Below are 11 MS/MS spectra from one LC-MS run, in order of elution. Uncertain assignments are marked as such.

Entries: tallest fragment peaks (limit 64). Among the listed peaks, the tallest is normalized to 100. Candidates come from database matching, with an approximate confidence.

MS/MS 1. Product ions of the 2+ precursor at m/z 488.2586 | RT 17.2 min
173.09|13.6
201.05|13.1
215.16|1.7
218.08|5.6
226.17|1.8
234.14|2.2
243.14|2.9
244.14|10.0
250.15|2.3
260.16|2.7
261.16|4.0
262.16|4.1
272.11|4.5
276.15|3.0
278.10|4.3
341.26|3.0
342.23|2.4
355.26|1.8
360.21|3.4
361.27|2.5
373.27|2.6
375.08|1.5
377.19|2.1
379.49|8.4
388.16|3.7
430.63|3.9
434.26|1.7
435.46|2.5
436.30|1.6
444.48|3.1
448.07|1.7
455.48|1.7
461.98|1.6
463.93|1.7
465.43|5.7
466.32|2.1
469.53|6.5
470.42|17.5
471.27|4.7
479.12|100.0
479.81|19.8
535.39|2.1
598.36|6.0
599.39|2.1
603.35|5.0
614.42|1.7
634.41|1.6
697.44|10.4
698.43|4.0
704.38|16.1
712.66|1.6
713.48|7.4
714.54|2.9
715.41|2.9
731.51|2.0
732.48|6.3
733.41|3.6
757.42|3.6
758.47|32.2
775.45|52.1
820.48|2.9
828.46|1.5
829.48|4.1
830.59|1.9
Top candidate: SLATNEVNK - high, 95%
Elemental formula: C40H70N12O16
Mass error: -0.6 ppm
Protein match: Putative acetyltransferase YjbC (yjbC, O31601)
Organism: Bacillus subtilis
Ions assigned:
- 173.09: a2
- 201.05: b2
- 243.14: y2-H2O
- 244.14: a3 or y2-NH3
- 261.16: y2
- 272.11: b3
- 360.21: y3
- 373.27: b4
- 379.49: y7-H2O++
- 479.12: precursor-H2O++
- 598.36: b6-H2O
- 603.35: y5
- 697.44: b7-H2O
- 704.38: y6
- 715.41: b7
- 757.42: y7-H2O
- 758.47: y7-NH3
- 775.45: y7
- 829.48: b8
- 830.59: b8 isotope

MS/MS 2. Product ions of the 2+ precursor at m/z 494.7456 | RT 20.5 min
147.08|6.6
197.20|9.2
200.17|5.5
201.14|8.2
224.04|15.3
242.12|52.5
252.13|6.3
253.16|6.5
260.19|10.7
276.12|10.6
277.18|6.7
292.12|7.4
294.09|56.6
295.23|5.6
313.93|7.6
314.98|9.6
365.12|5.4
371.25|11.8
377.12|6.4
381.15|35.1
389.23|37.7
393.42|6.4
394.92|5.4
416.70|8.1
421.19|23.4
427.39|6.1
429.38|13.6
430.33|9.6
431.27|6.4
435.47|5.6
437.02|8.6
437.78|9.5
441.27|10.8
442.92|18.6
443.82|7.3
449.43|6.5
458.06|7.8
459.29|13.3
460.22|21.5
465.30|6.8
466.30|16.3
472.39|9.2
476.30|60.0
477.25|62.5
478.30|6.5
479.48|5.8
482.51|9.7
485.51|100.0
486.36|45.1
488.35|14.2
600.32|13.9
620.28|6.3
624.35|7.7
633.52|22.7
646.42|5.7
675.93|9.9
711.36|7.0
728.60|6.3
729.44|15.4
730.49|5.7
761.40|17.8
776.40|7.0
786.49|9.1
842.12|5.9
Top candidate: none found

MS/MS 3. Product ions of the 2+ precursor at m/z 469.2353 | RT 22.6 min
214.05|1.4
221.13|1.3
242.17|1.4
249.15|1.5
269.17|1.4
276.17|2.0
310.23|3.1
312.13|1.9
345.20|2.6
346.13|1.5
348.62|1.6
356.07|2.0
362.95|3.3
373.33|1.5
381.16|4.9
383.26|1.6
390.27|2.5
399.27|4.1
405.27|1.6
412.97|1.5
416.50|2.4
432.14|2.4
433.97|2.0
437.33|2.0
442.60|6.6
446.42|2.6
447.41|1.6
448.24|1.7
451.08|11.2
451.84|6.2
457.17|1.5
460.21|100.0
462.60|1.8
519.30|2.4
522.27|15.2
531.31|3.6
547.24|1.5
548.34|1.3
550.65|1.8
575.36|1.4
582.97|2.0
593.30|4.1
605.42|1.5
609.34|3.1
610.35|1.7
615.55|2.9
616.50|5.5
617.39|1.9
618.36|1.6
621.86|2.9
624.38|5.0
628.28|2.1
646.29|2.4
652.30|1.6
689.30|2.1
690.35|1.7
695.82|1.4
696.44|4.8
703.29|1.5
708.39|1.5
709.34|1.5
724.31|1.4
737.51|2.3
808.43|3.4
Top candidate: QISSPDYK - moderate, 70% or none of these - very low, 30%
Ions assigned:
- 310.23: y2
- 399.27: b4-NH3
- 460.21: precursor-H2O++
- 522.27: y4
- 609.34: y5
- 628.28: b6
- 696.44: y6

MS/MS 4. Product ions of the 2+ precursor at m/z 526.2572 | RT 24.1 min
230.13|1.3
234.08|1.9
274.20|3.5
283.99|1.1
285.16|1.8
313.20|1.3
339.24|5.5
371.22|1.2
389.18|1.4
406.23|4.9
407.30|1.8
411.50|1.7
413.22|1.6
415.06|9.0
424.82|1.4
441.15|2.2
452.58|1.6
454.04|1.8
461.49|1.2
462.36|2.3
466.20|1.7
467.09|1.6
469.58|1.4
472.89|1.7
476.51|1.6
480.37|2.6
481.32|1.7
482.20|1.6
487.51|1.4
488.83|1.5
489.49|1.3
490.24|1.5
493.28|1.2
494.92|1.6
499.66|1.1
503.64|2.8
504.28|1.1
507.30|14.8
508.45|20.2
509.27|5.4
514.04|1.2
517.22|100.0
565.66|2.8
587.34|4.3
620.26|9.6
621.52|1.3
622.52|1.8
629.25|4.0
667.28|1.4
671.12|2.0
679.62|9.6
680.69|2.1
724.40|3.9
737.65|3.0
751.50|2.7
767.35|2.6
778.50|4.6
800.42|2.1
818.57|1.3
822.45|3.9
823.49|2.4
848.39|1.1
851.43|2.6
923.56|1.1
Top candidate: QTAMLTGDSK - high, 90%
Elemental formula: C42H74N12O17S
Mass error: -1.6 ppm
Protein match: Cadmium, zinc and cobalt-transporting ATPase (cadA, O32219)
Organism: Bacillus subtilis
Ions assigned:
- 406.23: y4
- 407.30: y4 isotope
- 415.06: b4-NH3
- 462.36: y9++
- 507.30: y5
- 517.22: precursor-H2O++
- 620.26: y6
- 629.25: b6-NH3
- 751.50: y7
- 800.42: b8-H2O
- 822.45: y8
- 823.49: y8 isotope

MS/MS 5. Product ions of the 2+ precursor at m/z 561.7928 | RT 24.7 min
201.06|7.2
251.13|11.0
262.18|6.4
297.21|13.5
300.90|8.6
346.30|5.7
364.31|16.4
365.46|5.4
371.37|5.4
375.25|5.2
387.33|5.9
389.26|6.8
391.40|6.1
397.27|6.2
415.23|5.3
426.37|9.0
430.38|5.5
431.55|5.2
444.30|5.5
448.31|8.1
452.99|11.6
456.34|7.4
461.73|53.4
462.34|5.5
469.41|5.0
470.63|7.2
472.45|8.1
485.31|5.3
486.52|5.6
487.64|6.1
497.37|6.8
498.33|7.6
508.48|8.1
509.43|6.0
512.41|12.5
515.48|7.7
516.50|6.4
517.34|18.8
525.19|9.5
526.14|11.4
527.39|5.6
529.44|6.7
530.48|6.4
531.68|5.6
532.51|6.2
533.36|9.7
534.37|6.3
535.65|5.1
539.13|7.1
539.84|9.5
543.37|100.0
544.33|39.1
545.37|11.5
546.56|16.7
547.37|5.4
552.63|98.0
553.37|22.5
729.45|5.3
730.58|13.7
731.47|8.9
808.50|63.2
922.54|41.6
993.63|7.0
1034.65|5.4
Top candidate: unidentified

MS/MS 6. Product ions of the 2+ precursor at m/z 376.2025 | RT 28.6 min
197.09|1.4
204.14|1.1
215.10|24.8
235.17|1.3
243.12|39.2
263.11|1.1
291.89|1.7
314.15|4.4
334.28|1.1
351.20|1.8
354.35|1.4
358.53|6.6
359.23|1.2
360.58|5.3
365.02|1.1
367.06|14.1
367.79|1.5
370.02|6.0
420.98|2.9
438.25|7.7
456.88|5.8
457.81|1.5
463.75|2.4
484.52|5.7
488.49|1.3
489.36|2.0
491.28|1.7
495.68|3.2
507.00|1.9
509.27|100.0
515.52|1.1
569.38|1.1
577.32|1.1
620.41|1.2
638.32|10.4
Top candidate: not identified

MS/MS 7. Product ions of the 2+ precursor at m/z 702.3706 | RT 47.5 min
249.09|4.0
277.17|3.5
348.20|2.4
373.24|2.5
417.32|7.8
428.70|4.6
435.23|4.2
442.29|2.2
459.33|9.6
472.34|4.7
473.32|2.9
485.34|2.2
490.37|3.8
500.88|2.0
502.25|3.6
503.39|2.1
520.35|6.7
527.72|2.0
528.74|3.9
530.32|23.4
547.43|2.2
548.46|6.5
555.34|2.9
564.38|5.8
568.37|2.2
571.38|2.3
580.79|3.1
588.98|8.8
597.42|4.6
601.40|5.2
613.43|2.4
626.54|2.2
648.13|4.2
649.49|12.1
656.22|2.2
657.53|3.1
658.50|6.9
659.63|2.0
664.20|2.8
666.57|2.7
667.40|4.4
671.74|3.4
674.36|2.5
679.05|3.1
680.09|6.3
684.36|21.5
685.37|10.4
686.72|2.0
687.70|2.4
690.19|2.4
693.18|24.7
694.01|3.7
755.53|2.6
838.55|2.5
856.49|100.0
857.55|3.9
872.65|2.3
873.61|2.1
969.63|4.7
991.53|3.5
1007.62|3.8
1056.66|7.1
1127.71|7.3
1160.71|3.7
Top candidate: YIASIPASGYHPK - high, 95%
Elemental formula: C66H98N16O18
Mass error: +1.5 ppm
Protein match: Uncharacterized protein YqiK (yqiK, P54527)
Organism: Bacillus subtilis
Ions assigned:
- 277.17: b2
- 348.20: b3
- 417.32: b4-H2O
- 435.23: b4
- 485.34: y9++
- 530.32: b5-H2O
- 548.46: b5
- 564.38: y11++
- 601.40: y5
- 693.18: precursor-H2O++
- 838.55: y8-H2O
- 856.49: y8
- 857.55: y8 isotope
- 969.63: y9
- 1056.66: y10
- 1127.71: y11
- 1160.71: b11

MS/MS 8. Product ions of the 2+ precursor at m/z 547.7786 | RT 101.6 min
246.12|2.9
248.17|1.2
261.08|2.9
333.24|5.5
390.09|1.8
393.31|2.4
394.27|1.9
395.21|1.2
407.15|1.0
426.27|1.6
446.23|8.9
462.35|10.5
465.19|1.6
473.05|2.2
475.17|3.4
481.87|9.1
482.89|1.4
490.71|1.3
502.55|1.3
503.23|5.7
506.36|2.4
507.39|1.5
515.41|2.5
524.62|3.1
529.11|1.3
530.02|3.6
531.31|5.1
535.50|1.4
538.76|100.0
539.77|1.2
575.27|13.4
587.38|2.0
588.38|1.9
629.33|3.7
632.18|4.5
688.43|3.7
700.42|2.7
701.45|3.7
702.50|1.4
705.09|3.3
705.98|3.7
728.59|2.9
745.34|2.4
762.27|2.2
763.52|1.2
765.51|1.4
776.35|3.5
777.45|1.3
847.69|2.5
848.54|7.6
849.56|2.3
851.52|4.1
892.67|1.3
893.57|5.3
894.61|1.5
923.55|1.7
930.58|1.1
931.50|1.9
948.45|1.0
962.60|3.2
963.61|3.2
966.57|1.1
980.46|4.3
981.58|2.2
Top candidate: QDYLELWK - very high, 98%
Elemental formula: C52H75N11O15
Mass error: -1.6 ppm
Protein match: Uncharacterized N-acetyltransferase YlbP (ylbP, O34468)
Organism: Bacillus subtilis
Ions assigned:
- 333.24: y2
- 446.23: y3
- 503.23: b4-NH3
- 538.76: precursor-H2O++
- 575.27: y4
- 632.18: b5-NH3
- 688.43: y5
- 745.34: b6-NH3
- 762.27: b6
- 851.52: y6

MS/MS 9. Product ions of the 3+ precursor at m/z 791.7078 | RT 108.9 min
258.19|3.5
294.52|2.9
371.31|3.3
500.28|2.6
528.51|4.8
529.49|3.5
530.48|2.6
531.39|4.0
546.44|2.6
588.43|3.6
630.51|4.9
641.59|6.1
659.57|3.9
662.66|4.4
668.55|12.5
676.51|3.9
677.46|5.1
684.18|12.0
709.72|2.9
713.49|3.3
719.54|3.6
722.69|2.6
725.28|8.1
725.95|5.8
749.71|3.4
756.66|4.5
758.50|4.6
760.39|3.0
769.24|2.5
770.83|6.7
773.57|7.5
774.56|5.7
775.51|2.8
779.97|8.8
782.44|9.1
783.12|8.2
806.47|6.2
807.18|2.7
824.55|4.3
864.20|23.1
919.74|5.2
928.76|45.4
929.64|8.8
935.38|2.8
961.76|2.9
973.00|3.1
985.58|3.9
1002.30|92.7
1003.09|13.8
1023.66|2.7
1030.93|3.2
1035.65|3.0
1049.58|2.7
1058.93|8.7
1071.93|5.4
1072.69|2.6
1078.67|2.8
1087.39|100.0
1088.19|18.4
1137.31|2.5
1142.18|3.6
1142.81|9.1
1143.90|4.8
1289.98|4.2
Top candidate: TVGLFEDNMSQFTAEDLKDGR - high, 95%
Elemental formula: C101H157N27O37S
Mass error: +2.6 ppm
Protein match: Probable acyl-CoA dehydrogenase (fadE, O32176)
Organism: Bacillus subtilis
Ions assigned:
- 258.19: b3
- 371.31: b4
- 588.43: y5
- 668.55: y17+++
- 684.18: y12++
- 725.28: y19+++
- 806.47: y14++
- 864.20: y15++
- 928.76: y16++
- 1002.30: y17++
- 1058.93: y18++
- 1087.39: y19++

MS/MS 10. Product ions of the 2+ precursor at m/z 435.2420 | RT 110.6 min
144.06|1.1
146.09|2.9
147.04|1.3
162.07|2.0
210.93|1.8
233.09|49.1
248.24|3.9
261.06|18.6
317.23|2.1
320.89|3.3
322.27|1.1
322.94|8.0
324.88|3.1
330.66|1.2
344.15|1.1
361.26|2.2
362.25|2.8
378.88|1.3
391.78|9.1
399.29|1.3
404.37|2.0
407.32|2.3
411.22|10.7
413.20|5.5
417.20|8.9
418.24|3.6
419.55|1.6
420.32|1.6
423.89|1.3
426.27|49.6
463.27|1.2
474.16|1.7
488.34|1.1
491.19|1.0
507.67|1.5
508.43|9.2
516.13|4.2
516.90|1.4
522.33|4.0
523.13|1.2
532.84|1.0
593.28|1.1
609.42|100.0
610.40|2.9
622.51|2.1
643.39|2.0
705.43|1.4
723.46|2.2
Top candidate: none found

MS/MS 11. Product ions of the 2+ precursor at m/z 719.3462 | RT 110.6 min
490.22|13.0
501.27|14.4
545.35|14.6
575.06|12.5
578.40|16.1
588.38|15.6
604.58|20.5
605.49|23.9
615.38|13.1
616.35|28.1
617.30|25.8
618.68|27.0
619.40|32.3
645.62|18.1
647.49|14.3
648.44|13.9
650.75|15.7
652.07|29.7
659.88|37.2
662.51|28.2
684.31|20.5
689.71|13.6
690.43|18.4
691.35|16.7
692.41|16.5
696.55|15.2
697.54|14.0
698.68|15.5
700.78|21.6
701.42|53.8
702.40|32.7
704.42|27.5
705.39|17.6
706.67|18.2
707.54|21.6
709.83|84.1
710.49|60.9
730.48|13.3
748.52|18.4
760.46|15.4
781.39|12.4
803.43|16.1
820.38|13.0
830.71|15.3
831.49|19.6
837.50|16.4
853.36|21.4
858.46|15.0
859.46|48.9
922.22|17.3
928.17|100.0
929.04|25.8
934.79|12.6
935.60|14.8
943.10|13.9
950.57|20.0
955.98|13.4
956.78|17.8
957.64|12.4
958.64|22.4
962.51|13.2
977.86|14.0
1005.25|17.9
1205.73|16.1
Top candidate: unassigned

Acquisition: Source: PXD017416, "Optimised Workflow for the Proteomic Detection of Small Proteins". Sample species: Bacillus subtilis subsp. subtilis str. 168. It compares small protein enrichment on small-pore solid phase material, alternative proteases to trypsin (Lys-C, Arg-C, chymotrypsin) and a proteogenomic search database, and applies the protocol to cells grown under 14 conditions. The sample: strain: 168 trp+; material: cells; extract: trypsin digest; method: LTQ Orbitrap Elite, CID. Digestion protease: trypsin. Fragmentation | CID. Fragments were measured at unit resolution, so match them within 0.5 m/z.